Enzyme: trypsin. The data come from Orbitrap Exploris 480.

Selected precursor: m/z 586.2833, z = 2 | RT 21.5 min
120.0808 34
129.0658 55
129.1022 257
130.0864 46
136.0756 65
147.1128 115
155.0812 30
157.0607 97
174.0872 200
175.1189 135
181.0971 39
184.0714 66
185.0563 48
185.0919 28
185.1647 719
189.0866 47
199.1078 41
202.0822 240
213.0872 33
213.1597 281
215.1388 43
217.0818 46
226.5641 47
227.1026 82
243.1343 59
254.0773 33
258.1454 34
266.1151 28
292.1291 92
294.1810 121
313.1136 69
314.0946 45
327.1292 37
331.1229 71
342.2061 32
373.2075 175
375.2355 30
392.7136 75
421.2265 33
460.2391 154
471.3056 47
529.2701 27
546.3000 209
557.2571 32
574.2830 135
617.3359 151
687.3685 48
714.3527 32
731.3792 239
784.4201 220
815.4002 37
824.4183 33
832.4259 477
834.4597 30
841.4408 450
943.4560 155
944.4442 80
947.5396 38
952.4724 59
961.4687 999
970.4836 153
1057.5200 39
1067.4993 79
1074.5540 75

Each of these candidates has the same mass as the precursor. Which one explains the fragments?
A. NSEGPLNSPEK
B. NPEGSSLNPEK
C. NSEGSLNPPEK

A

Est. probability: 99%
Fragment annotation: 147.1128 -> y1, 373.2075 -> y3, 460.2391 -> y4, 574.2830 -> y5, 687.3685 -> y6, 784.4201 -> y7, 392.7136 -> y7^2, 841.4408 -> y8, 421.2265 -> y8^2, 970.4836 -> y9, 1057.5200 -> y10, 202.0822 -> b2, 331.1229 -> b3, 129.1022 -> y1-H2O, 130.0864 -> y1-NH3, 258.1454 -> y2-H2O, 557.2571 -> y5-NH3, 824.4183 -> y8-NH3, 952.4724 -> y9-H2O, 184.0714 -> b2-H2O, 185.0563 -> b2-NH3, 313.1136 -> b3-H2O, 314.0946 -> b3-NH3, 174.0872 -> a2